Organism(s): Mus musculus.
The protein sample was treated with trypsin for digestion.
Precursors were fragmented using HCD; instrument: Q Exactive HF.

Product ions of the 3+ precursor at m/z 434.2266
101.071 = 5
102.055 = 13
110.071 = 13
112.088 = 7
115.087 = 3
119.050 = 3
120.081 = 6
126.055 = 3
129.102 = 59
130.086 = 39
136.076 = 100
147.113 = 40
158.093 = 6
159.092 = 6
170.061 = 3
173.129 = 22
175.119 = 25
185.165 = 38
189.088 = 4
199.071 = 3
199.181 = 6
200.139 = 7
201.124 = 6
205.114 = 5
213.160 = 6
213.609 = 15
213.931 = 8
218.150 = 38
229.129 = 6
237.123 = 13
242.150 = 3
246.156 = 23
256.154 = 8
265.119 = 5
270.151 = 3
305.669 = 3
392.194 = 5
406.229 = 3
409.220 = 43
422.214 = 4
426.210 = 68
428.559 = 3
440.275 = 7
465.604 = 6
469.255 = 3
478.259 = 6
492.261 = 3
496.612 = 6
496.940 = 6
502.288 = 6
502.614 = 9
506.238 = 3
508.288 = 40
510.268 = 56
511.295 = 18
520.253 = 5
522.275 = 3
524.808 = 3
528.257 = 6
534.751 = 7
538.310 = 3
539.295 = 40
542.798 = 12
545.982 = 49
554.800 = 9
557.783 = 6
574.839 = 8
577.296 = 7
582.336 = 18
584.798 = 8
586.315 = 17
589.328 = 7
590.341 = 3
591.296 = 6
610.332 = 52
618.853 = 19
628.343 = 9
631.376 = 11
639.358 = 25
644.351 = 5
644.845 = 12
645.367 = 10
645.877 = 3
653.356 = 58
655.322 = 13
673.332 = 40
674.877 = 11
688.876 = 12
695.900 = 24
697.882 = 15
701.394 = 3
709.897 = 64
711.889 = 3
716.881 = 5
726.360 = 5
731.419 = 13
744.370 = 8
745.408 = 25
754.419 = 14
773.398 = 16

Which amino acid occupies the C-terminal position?
Arginine [R].

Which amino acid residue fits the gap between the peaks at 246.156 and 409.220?
Observed difference: 163.064. Matching residue: tyrosine (Y). Residue mass: 163.063.

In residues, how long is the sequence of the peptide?
The peptide is 11 residues long.

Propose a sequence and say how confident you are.
ESARIAYTYAR [0.99]

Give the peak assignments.
175.119 = y1+, 246.156 = y2+, 409.220 = y3+, 205.114 = y3++, 510.268 = y4+, 673.332 = y5+, 744.370 = y6+, 542.798 = y9++, 586.315 = y10++, 628.343 = b6+, 528.257 = b9++, 158.093 = y1-NH3+, 229.129 = y2-NH3+, 392.194 = y3-NH3+, 492.261 = y4-H2O+, 655.322 = y5-H2O+, 726.360 = y6-H2O+, 199.071 = b2-H2O+, 426.210 = b4-H2O+, 213.609 = b4-H2O++, 539.295 = b5-H2O+, 270.151 = b5-H2O++, 610.332 = b6-H2O+, 305.669 = b6-H2O++, 773.398 = b7-H2O+, 102.055 = a1+, 189.088 = a2+, 112.088 = immonium R-NH3, 136.076 = immonium Y

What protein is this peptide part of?
Lon protease homolog, mitochondrial (Lonp1, Q8CGK3), residues 801 to 811.